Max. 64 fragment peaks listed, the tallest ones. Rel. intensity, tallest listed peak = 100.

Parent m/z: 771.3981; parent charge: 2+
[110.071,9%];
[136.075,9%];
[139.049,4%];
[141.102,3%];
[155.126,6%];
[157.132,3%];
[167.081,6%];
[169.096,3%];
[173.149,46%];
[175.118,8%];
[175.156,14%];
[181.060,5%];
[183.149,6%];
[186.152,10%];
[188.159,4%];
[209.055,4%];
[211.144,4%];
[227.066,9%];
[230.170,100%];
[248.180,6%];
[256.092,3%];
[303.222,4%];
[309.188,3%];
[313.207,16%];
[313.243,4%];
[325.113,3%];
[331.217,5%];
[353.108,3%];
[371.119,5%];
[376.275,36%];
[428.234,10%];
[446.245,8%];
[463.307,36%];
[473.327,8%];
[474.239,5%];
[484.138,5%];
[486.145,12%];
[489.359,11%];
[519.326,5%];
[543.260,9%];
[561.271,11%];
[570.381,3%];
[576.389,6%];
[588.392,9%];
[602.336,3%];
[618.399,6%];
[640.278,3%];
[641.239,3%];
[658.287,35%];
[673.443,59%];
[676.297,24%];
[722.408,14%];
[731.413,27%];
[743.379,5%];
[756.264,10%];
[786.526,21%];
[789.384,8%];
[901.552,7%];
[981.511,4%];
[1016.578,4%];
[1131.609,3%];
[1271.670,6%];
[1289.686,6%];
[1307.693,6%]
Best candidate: [TMT6plex]-T[Phospho]DDDLPISK[TMT6plex]
ID confidence: firm, 99%
Could also be: none
Elemental formula: C58[13C]8H111N12[15N]2O25P; Mass error: +1.6 ppm; Explained intensity: 49%; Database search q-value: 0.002; Organism: Homo sapiens; Termini: one end was not made by the enzyme; Residues the ladder does not order: none
Peak identities:
[110.071,9%] (?);
[136.075,9%] (?);
[139.049,4%] (?);
[141.102,3%] (?);
[155.126,6%] (?);
[157.132,3%] (?);
[167.081,6%] (?);
[169.096,3%] (?);
[173.149,46%] (?);
[175.118,8%] (?);
[175.156,14%] (?);
[181.060,5%] (?);
[183.149,6%] (?);
[186.152,10%] (?);
[188.159,4%] (?);
[209.055,4%] (?);
[211.144,4%] (?);
[227.066,9%] (?);
[230.170,100%] (intact tag);
[248.180,6%] (?);
[256.092,3%] (?);
[303.222,4%] (?);
[309.188,3%] (?);
[313.207,16%] (?);
[313.243,4%] (?);
[325.113,3%] (?);
[331.217,5%] (?);
[353.108,3%] (?);
[371.119,5%] (?);
[376.275,36%] (y1);
[428.234,10%] (b2-98);
[446.245,8%] (?);
[463.307,36%] (y2);
[473.327,8%] (?);
[474.239,5%] (?);
[484.138,5%] (?);
[486.145,12%] (?);
[489.359,11%] (?);
[519.326,5%] (?);
[543.260,9%] (b3-98);
[561.271,11%] (?);
[570.381,3%] (?);
[576.389,6%] (y3);
[588.392,9%] (?);
[602.336,3%] (?);
[618.399,6%] (?);
[640.278,3%] (?);
[641.239,3%] (b3);
[658.287,35%] (b4-98);
[673.443,59%] (y4);
[676.297,24%] (?);
[722.408,14%] (precursor-98(2+));
[731.413,27%] (?);
[743.379,5%] (?);
[756.264,10%] (b4);
[786.526,21%] (y5);
[789.384,8%] (?);
[901.552,7%] (y6);
[981.511,4%] (b7-98);
[1016.578,4%] (y7);
[1131.609,3%] (y8);
[1271.670,6%] (?);
[1289.686,6%] (?);
[1307.693,6%] (?)

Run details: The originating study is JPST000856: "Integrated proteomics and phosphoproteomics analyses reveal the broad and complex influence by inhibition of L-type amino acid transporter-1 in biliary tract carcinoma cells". Sample source (organism): Homo sapiens. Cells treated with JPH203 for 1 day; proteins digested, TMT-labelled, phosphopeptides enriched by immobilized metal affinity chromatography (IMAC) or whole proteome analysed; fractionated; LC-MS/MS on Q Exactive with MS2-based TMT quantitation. Sample details: strain: HuCCT1; material: biliary tract cancer cells; extract: IMAC phosphopeptide enrichment. Proteolysis was carried out with trypsin. Run on Q Exactive.